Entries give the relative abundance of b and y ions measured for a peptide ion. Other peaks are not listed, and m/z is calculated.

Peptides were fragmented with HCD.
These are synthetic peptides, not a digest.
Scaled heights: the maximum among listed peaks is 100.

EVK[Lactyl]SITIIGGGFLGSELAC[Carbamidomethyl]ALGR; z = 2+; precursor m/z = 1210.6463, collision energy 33
175.119 100 y1
229.118 36 b2
416.262 18 y4
429.234 69 b3
516.266 23 b4
629.350 27 b5
730.398 26 b6
843.482 6 b7
2005.031 10 b19

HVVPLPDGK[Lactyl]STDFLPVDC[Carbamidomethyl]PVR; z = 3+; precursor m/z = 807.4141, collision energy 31
175.119 46 y1
237.135 60 b2
274.187 3 y2
336.203 100 b3
371.240 41 y3
408.224 3 b8^2
508.282 13 b9^2
546.340 78 b5
551.789 1 y9^2
551.798 7 b10^2
643.393 4 b6
733.370 5 b13^2
745.366 1 y6
758.420 20 b7
789.912 3 b14^2
815.441 16 b8
831.911 13 y14^2
1043.020 4 y18^2
1074.027 2 b19^2
1102.589 48 b10
1203.637 3 b11
1318.664 36 b12
1405.678 1 y12
1465.732 20 b13
1578.816 18 b14

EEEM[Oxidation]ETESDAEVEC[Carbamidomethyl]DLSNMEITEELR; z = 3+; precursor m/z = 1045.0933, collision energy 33
175.119 100 y1
259.092 16 b2
288.203 8 y2
889.463 11 y7

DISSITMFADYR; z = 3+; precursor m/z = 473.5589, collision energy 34
175.119 23 y1
229.118 7 b2
316.150 8 b3
336.161 8 y5^2
338.182 100 y2
453.209 78 y3
524.246 77 y4
552.263 11 y9^2
966.460 9 b9

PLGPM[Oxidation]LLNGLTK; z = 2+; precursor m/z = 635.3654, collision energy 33
147.113 42 y1
211.144 72 b2
248.160 64 y2
268.166 42 b3
361.245 8 y3
365.218 5 b4
418.266 21 y4
501.786 77 y9^2
512.254 8 b5
530.297 35 y10^2
532.309 44 y5
586.839 26 y11^2
625.338 10 b6
645.393 58 y6
738.422 7 b7
758.477 52 y7
905.512 20 y8
909.486 7 b9
1002.565 24 y9
1059.587 100 y10
1172.671 12 y11

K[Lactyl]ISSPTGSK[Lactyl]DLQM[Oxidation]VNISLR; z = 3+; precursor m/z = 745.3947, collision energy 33
175.119 100 y1
201.123 56 b3^2
288.203 23 y2
314.207 28 b2
375.235 16 y3
401.239 19 b3
585.324 27 b5
602.362 21 y5
701.430 11 y6
743.393 18 b7
825.430 13 y14^2
848.466 16 y7
976.524 32 y8
1491.784 29 y12

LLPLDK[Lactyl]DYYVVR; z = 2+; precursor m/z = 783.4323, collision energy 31
175.119 42 y1
227.175 27 b2
274.187 8 y2
324.228 5 b3
373.256 8 y3
437.312 1 b4
507.766 5 y7^2
536.319 12 y4
552.339 1 b5
565.280 1 y8^2
621.822 5 y9^2
670.348 100 y10^2
699.382 24 y5
726.890 5 y11^2
814.409 24 y6
1014.525 28 y7
1129.552 49 y8
1242.636 19 y9
1339.689 29 y10

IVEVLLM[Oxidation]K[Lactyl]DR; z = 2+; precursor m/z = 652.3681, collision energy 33
175.119 29 y1
213.160 100 b2
290.146 12 y2
342.202 84 b3
375.694 7 y5^2
432.236 5 y6^2
441.271 24 b4
481.771 2 y7^2
490.262 24 y3
554.355 6 b5
637.297 48 y4
667.439 1 b6
750.381 78 y5
863.466 81 y6
962.534 47 y7
1091.577 99 y8
1190.645 14 y9

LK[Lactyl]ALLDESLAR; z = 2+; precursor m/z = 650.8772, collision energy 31
175.119 29 y1
314.207 68 b2
345.674 2 y6^2
359.240 2 y3
385.245 47 b3
446.272 17 y4
458.759 3 y8^2
498.329 6 b4
575.315 19 y5
594.335 6 y10^2
690.342 40 y6
803.426 45 y7
916.510 36 y8
987.547 100 y9
1126.635 1 b10
1187.663 3 y10

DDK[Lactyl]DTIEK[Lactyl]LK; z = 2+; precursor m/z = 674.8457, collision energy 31
147.113 62 y1
231.061 23 b2
260.197 58 y2
431.177 91 b3
445.193 8 b7^2
460.313 53 y3
546.204 20 b4
559.819 26 y8^2
589.356 85 y4
647.252 16 b5
702.440 50 y5
760.336 4 b6
803.487 91 y6
889.379 2 b7
918.514 100 y7
1089.495 1 b8
1118.630 5 y8

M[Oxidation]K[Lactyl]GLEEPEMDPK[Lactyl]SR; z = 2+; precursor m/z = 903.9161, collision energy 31
175.119 23 y1
262.151 8 y2
348.159 51 b2
405.180 34 b3
462.267 2 y3
516.245 6 y8^2
518.264 17 b4
559.320 100 y4
647.307 17 b5
673.286 1 b11^2
674.347 10 y5
730.340 1 y12^2
776.349 9 b6
805.387 10 y6
873.402 1 b7
1031.483 77 y8
1133.485 1 b9
1160.525 21 y9
1248.512 1 b10
1289.568 27 y10
1402.652 5 y11
1459.673 21 y12
1659.789 1 y13